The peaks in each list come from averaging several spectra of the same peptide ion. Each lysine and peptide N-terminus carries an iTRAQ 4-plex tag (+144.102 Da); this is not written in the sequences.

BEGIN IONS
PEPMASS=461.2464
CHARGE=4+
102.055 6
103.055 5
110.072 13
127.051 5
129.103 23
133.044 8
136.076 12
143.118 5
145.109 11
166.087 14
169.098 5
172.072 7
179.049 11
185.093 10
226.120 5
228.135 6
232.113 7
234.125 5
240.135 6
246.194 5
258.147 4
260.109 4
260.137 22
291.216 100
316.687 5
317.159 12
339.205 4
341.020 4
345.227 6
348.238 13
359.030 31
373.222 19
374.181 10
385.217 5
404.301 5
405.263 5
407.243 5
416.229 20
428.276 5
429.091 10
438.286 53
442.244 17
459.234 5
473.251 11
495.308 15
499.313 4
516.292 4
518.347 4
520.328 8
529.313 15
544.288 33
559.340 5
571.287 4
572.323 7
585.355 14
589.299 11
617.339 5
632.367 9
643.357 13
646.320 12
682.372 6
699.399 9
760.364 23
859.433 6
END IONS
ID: DISEGNVNGINFFK
ID confidence: almost certain
Molecular formula: C77[13C]6H128N20[15N]2O25
Matched intensity: 44%
Residues whose order the peaks leave open: S3-E4, N8-I10
What each peak is:
  291.216 y1
  438.286 y2
  585.355 y3
  699.399 y4
  260.137 b1
  373.222 b2
  589.299 b4
  646.320 b5
  760.364 b6
  859.433 b7
  682.372 y4-NH3
  442.244 b3-H2O
  571.287 b4-H2O
  345.227 a2
  172.072 int(GN)
  228.135 int(IN)
  102.055 Imm-E
  145.109 cleaved tag

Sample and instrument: The sample was obtained from Plasmodium falciparum. Dissociation method: HCD.